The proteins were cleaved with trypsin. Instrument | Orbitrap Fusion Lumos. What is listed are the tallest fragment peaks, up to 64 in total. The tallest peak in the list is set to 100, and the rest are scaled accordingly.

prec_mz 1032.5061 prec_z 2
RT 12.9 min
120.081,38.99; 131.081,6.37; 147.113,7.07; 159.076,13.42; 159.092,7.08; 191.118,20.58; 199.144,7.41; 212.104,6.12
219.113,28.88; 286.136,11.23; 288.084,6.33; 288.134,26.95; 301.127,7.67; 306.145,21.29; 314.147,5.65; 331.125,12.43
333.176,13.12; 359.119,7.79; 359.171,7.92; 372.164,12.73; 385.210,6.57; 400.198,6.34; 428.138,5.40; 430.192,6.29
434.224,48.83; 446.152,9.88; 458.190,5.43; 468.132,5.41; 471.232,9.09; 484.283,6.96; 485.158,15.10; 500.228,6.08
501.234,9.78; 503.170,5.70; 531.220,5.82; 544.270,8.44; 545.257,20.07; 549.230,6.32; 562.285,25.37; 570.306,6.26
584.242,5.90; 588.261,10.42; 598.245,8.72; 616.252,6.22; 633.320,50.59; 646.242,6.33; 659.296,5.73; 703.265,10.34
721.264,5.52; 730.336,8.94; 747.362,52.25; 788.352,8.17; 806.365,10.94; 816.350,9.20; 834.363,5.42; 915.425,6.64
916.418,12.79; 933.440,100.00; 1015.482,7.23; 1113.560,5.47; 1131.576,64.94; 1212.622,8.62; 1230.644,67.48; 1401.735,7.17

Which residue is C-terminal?
Lysine, i.e. K.

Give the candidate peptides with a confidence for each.
FASAGDDGIVVVWNAQTGEK 0.99

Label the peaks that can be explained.
y_1 147.11 | y_3 333.18 | y_4 434.22 | y_5 562.29 | y_6 633.32 | y_7 747.36 | y_11 1230.64 | b_2 219.11 | b_3 306.15 | b_6 549.23 | b_9 834.36 | b_12 1131.58 | y_5-H2O 544.27 | y_5-NH3 545.26 | y_7-NH3 730.34 | y_8-NH3 916.42 | y_9-NH3 1015.48 | b_3-H2O 288.13 | b_4-H2O 359.17 | b_6-H2O 531.22 | b_7-H2O 646.24 | b_8-H2O 703.27 | b_9-H2O 816.35 | b_10-H2O 915.43 | b_12-H2O 1113.56 | a_2 191.12 | a_9 806.37 | internal AS-CO 131.08 | internal AS 159.08 | internal VV 199.14 | internal GDD 288.08 | internal WN 301.13 | internal NAQ 314.15 | internal SAGD 331.13 | internal AGDD 359.12 | internal WNA 372.16 | internal DGIV 385.21 | internal VWN 400.20 | internal VWNA 471.23 | internal WNAQ 500.23 | immonium F 120.08 | immonium W 159.09

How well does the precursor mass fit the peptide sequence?
+0.8 ppm, based on a calculated m/z of 1032.5053.

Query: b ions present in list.
b2, b3, b6, b9 and b12.

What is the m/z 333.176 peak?
m/z 333.176 corresponds to y_3, i.e. the last 3 residues (GEK), charge 1+.